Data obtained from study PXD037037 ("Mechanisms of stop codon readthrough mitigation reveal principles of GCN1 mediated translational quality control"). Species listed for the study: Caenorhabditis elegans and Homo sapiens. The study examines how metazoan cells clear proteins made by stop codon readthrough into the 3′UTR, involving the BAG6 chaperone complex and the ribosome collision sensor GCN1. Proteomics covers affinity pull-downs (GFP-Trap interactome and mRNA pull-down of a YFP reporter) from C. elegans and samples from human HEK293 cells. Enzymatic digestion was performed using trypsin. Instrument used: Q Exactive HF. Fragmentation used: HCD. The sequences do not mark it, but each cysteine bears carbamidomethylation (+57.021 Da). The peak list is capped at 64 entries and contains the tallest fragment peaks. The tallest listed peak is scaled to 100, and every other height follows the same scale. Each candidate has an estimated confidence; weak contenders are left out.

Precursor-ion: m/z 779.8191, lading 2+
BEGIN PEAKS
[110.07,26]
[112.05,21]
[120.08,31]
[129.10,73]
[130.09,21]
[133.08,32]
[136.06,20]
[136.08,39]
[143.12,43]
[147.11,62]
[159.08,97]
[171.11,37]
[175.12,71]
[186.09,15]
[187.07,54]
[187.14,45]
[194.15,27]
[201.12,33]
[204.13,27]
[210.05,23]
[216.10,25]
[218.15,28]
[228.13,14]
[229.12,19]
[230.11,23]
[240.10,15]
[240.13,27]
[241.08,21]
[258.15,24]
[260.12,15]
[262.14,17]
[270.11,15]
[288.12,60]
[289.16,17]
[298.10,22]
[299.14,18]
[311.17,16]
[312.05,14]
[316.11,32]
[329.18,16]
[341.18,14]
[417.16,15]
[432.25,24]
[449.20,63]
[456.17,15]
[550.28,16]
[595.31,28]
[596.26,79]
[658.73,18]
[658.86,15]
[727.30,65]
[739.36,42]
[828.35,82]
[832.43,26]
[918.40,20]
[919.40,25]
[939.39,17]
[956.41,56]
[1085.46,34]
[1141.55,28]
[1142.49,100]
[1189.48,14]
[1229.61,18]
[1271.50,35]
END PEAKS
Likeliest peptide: TGEEGEQTMFCNR (confidence 0.99)
Molecular formula: C61H95N19O25S2
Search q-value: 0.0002
Species: Caenorhabditis elegans
Neutral mass: 1557.624 Da
Order not shown by the fragments: T1-G2
Identified fragments: imm F = 120.08, b(2) = 159.08, y(1) = 175.12, int. GE = 187.07, int. QT = 230.11, a(3) = 260.12, b(3)-H2O = 270.11, b(3) = 288.12, y(2) = 289.16, int. GEE-H2O = 298.10, int. GEE = 316.11, b(4) = 417.16, y(3) = 449.20, b(5)-H2O = 456.17, y(4) = 596.26, y(5) = 727.30, y(6) = 828.35, y(7)-NH3 = 939.39, y(7) = 956.41, y(8) = 1085.46, y(10) = 1271.50